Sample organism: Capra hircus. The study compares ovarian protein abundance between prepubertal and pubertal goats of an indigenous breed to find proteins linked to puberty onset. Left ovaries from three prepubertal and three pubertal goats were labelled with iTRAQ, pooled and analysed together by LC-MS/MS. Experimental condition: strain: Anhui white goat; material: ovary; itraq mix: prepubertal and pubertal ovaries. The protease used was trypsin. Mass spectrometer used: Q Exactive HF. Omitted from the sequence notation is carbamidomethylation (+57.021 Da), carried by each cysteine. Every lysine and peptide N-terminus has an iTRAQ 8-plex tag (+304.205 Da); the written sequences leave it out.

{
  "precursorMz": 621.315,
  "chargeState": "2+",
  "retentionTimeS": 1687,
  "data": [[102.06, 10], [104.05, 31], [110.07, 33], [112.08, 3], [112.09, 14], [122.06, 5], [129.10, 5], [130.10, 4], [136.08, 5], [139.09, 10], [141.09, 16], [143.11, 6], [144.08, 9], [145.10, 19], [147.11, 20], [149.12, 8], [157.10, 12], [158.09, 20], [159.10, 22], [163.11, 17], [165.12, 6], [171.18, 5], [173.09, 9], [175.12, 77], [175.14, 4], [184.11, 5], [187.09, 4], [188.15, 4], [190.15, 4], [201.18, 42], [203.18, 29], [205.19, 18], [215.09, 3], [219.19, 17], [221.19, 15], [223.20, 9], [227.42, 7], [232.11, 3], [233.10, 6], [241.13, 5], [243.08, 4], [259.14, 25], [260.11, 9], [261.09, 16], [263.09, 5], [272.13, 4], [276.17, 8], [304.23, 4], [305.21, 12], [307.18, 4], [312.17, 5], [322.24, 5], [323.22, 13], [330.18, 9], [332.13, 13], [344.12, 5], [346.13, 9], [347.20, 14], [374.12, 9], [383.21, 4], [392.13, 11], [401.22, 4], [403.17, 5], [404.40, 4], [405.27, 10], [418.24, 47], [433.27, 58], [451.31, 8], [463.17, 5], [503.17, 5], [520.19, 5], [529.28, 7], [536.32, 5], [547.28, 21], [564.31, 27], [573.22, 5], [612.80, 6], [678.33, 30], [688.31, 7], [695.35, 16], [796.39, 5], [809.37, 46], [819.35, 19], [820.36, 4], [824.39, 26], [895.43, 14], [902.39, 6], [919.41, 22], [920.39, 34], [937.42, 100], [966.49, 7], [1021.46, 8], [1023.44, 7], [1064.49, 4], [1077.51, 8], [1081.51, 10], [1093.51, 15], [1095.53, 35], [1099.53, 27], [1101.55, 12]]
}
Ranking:
1. QMMEAATR (99%)
Molecular formula: C43[13C]7H88N15[15N]O16S2 | Calculated mass: 1240.6211 Da | Intensity explained: 42% | Cleavages seen: 7 of 7 | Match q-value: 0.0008 | Protein: U4/U6 small nuclear ribonucleoprotein Prp3 (PRPF3, A0A8C2N6A3) | Residues: 193-200 | Organism: Capra hircus | Residues whose order the peaks leave open: none
Ions assigned: 175.12 (y1), 276.17 (y2), 347.20 (y3), 418.24 (y4), 547.28 (y5), 678.33 (y6), 809.37 (y7), 433.27 (b1), 564.31 (b2), 695.35 (b3), 824.39 (b4), 895.43 (b5), 966.49 (b6), 158.09 (y1-17), 259.14 (y2-17), 330.18 (y3-17), 401.22 (y4-17), 529.28 (y5-18), 405.27 (a1), 536.32 (a2), 612.80 (p-17^2), 272.13 (int. EAA), 332.13 (int. MEA), 374.12 (int. MME-18), 392.13 (int. MME), 403.17 (int. MEAA), 463.17 (int. MMEA), 102.06 (E immonium), 104.05 (M immonium), 112.09 (R-17 immonium), 305.21 (whole tag)